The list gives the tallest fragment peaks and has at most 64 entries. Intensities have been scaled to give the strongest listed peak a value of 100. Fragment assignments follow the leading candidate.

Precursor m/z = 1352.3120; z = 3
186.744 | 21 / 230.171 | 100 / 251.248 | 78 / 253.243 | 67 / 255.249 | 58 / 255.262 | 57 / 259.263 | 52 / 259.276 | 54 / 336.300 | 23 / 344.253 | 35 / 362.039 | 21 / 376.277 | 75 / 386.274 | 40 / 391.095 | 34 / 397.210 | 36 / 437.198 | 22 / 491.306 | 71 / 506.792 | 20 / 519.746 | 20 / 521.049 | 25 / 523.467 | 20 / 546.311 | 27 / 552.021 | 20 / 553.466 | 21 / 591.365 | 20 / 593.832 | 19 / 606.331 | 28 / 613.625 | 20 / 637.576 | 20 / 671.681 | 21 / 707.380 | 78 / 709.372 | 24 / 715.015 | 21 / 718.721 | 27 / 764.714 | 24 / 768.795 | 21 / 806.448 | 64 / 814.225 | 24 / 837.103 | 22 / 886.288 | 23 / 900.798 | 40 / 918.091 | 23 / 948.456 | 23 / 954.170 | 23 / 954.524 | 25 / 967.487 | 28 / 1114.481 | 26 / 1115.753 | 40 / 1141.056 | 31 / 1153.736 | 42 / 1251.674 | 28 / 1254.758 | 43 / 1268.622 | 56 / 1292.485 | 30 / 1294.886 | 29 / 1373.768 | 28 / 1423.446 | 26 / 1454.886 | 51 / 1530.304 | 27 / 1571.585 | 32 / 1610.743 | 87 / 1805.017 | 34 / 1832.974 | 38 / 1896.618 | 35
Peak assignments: 376.277 y1; 491.306 y2; 606.331 y3; 707.380 y4; 806.448 y5; 1268.622 y9; 386.274 b1; 591.365 b9 2+; 230.171 intact tag
Best candidate: (tmt)-RPLSIASNLTSIC(cam)DDDDEVDPEDGEEFVTDDK(tmt), probability 0.90
Mods: a TMT 6/10/11-plex tag on the N-terminus, carbamidomethylation on C13 and a TMT 6/10/11-plex tag on K32
Precursor error: +6.2 ppm
Matched intensity: 23%
Protein: Solute carrier family 26, member 5 (MGAL_10B073175, A0A8B6BRP8)

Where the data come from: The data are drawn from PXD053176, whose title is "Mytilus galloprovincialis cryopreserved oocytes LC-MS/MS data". The specimen is from Mytilus galloprovincialis. The sample: material: oocytes; multiplexed conditions: seawater control, DMSO 1.5 M, ethylene glycol 1.5 M, each cryoprotectant with flash freezing or monitored slow freezing; fraction: 3. Protease: trypsin. Acquisition instrument: LTQ Orbitrap Elite.